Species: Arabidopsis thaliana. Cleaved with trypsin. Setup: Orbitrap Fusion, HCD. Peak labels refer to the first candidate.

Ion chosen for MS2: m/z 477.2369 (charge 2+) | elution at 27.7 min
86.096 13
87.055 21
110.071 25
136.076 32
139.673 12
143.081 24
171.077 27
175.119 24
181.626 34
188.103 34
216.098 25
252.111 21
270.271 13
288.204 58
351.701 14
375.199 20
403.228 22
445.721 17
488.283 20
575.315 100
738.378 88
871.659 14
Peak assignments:
y1+ +R	175.119
y3+ +AE	375.199
y4+ +L	488.283
y5+ +S	575.315
y6+ +Y	738.378
b2+ +NT	216.098
a1+	87.055
a2+	188.103
L/I immonium	86.096
Y immonium	136.076
Possible identities:
  NTYSLAER	0.99
Modifications: none | Monoisotopic mass: 952.4614 Da | Error: -2.3 ppm | Matched intensity: 57% | From protein: Protein TRIGALACTOSYLDIACYLGLYCEROL 2, chloroplastic (TGD2, Q9LTR2) | Position in protein: 261-268 | Measured neutral mass: 952.459 Da | Residues whose order the peaks leave open: N1-T2, A6-E7